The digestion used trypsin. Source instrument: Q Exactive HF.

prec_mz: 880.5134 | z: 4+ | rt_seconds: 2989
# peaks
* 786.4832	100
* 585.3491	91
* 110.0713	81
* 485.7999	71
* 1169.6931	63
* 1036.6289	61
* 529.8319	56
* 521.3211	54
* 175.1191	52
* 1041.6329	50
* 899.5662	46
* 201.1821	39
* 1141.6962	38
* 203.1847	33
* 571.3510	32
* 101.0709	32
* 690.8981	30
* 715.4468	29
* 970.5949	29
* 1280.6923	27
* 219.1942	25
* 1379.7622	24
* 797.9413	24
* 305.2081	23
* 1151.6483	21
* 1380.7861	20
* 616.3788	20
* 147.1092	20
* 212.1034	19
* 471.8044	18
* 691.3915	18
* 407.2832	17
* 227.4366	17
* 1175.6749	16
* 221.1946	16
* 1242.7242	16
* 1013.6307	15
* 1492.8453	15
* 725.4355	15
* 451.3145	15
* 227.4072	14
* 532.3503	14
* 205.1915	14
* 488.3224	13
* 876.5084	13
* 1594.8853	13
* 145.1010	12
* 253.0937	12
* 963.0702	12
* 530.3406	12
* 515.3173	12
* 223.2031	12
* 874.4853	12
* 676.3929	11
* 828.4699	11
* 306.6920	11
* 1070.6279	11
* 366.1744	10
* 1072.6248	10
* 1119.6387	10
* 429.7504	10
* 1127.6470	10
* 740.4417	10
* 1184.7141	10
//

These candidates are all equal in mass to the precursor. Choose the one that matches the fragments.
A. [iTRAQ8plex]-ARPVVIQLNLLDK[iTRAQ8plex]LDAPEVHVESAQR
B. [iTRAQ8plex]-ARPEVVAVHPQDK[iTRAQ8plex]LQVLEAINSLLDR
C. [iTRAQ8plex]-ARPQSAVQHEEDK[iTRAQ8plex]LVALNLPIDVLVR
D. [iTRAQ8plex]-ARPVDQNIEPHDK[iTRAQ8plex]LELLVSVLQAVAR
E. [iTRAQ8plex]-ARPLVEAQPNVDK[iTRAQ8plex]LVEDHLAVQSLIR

Choice E ([iTRAQ8plex]-ARPLVEAQPNVDK[iTRAQ8plex]LVEDHLAVQSLIR). The b and y ion matches total 3 for A, 3 for B, 2 for C, 2 for D and 28 for E.

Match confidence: 99%
Identified fragments:
* 786.4832 = y_7
* 585.3491 = b_8^2
* 110.0713 = imm. H
* 485.7999 = b_6^2
* 1169.6931 = b_8
* 1036.6289 = y_9
* 521.3211 = b_7^2
* 175.1191 = y_1
* 1041.6329 = b_7
* 899.5662 = y_8
* 1141.6962 = a_8
* 101.0709 = imm. Q
* 690.8981 = b_10^2
* 715.4468 = y_6
* 970.5949 = b_6
* 1280.6923 = y_11
* 1379.7622 = y_12
* 797.9413 = b_12^2
* 1151.6483 = y_10
* 1380.7861 = b_10
* 616.3788 = y_5
* 212.1034 = int PN
* 1175.6749 = y_18^2
* 1492.8453 = y_13
* 532.3503 = b_2
* 488.3224 = y_4
* 1594.8853 = b_12
* 253.0937 = int DH
* 963.0702 = y_14^2
* 515.3173 = b_2-NH3
* 676.3929 = b_13^3
* 828.4699 = b_17^3
* 306.6920 = b_3-NH3^2
* 1070.6279 = b_14^2
* 366.1744 = int DHL
* 740.4417 = b_11^2